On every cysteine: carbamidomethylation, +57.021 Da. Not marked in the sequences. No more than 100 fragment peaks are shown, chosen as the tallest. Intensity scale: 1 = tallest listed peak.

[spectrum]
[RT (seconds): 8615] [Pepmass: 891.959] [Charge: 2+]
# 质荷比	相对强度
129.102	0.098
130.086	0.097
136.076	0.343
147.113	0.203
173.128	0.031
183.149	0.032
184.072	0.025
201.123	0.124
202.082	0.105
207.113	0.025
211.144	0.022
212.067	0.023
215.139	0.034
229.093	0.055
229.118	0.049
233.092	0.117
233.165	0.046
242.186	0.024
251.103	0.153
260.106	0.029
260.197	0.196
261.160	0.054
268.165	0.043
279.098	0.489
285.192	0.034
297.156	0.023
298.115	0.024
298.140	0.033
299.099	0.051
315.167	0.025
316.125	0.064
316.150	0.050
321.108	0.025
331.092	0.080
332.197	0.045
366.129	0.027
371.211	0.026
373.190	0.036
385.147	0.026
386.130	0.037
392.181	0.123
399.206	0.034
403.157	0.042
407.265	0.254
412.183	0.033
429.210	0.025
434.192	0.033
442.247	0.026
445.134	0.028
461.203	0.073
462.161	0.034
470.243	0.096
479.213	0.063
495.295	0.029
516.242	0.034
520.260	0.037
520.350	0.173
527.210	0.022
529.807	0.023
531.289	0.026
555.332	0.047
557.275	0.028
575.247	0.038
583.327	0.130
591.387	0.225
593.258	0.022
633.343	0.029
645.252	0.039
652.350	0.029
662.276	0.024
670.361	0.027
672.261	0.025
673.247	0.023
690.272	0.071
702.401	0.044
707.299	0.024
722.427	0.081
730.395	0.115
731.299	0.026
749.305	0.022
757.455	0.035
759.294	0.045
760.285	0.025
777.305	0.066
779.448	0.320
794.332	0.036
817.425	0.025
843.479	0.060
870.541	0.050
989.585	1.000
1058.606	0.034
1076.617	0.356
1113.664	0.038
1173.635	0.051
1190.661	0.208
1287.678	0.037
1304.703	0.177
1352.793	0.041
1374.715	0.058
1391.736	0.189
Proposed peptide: YDLSNNSPLGMALFLK, 99%
Modified residues: none | Elemental formula: C81H127N19O24S | Theoretical neutral mass: 1781.9022 Da | Share of listed intensity explained: 81% | Bonds covered: 13 of 15 | Neutral mass: 1781.903 Da
Fragment annotation:
147.113  y1+ +K
260.197  y2+ +L
407.265  y3+ +F
520.350  y4+ +L
591.387  y5+ +A
722.427  y6+ +M
779.448  y7+ +G
989.585  y9+ +PL
495.295  y9++
1076.617  y10+ +S
1190.661  y11+ +N
1304.703  y12+ +N
1391.736  y13+ +S
279.098  b2+ +YD
392.181  b3+ +L
479.213  b4+ +S
593.258  b5+ +N
707.299  b6+ +N
794.332  b7+ +S
129.102  y1-H2O+
130.086  y1-NH3+
242.186  y2-H2O+
1058.606  y10-H2O+
529.807  y10-H2O++
1173.635  y11-NH3+
1287.678  y12-NH3+
1374.715  y13-NH3+
461.203  b4-H2O+
575.247  b5-H2O+
690.272  b6-NH3+
777.305  b7-NH3+
251.103  a2+
173.128  internal LS-CO
183.149  internal PL-CO
184.072  internal SN-H2O
201.123  internal LS
202.082  internal SN
211.144  internal PL
229.093  internal NN
229.118  internal DL
233.165  internal LF-CO
260.106  internal GMA
261.160  internal LF
268.165  internal PLG
297.156  internal LSN-H2O
298.115  internal SNN-H2O
298.140  internal DLS-H2O
315.167  internal LSN
316.125  internal SNN
316.150  internal DLS
332.197  internal ALF
373.190  internal LGMA
399.206  internal PLGM
403.157  internal SNNS
429.210  internal LSNN
470.243  internal PLGMA
583.327  internal PLGMAL
136.076  immonium Y

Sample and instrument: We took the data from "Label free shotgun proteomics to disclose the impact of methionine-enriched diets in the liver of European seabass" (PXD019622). Organism: Dicentrarchus labrax. The proteins had been digested by trypsin. Note that the instrument was Q Exactive.